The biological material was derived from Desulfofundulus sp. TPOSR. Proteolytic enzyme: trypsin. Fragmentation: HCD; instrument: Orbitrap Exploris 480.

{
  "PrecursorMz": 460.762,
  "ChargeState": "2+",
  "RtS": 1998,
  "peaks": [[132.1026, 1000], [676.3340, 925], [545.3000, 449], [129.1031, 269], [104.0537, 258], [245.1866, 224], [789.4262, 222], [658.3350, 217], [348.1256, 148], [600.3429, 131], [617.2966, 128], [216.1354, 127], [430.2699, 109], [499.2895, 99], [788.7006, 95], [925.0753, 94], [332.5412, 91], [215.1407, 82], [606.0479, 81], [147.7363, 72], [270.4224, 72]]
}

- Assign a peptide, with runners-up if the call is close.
  SKITDMLL
Posterior probability: 99%

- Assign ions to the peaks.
  104.0537 immonium M
132.1026 y1+
215.1407 internal IT
216.1354 b2+
245.1866 y2+
348.1256 internal TDM
430.2699 b4+
545.3000 b5+
658.3350 b6-H2O+
676.3340 b6+
789.4262 b7+

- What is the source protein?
  Glycolate oxidase (SAMN02745219_02946, A0A1M6KQQ4, Desulfofundulus thermosubterraneus), residues 347 to 354.

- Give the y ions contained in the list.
  y1 and y2.

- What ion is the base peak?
  The peak at m/z 132.1026 belongs to y1+, i.e. the last residue (L), charge 1+.

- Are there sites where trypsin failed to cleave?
  1, after K2.